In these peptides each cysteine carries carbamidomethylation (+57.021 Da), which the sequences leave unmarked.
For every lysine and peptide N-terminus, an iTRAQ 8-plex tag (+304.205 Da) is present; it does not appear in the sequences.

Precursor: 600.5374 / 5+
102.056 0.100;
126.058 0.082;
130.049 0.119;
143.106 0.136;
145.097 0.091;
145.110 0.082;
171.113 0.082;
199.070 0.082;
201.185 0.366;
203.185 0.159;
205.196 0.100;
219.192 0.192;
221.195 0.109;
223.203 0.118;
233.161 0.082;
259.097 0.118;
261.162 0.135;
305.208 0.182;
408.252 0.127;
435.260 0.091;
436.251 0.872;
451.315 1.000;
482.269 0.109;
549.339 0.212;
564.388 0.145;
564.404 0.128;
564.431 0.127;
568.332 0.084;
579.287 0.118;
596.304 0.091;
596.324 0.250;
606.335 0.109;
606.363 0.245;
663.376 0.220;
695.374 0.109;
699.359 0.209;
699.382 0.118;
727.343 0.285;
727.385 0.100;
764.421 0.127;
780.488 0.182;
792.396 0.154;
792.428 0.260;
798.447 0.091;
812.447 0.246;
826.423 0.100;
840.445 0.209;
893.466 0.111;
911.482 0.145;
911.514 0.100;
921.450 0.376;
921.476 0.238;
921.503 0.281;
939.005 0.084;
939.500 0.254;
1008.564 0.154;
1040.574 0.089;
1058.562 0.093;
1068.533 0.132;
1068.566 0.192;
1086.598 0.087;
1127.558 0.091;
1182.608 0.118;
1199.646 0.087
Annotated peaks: 451.315 [y1 +K], 564.404 [y2 +L], 780.488 [y4 +SE], 798.447 [y18 3+], 436.251 [b1 +M], 549.339 [b2 +L], 606.363 [b3 +G], 663.376 [b4 +G], 792.428 [b5 +E], 921.476 [b6 +E], 1068.533 [b7 +F], 408.252 [a1], 102.056 [imm. E]
Possible sequences:
1. MLGGEEFLVPLRDNMLVSELK	99%
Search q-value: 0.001 | Measured neutral mass: 2997.651 Da | Order not shown by the fragments: L8-V17, S18-E19

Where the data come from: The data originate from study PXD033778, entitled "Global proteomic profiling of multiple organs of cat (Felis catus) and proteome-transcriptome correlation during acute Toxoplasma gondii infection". The analysed material came from Felis catus. Conditions of this sample: time: 7 days post-infection. The proteins underwent trypsin digestion. Instrument: TripleTOF 5600.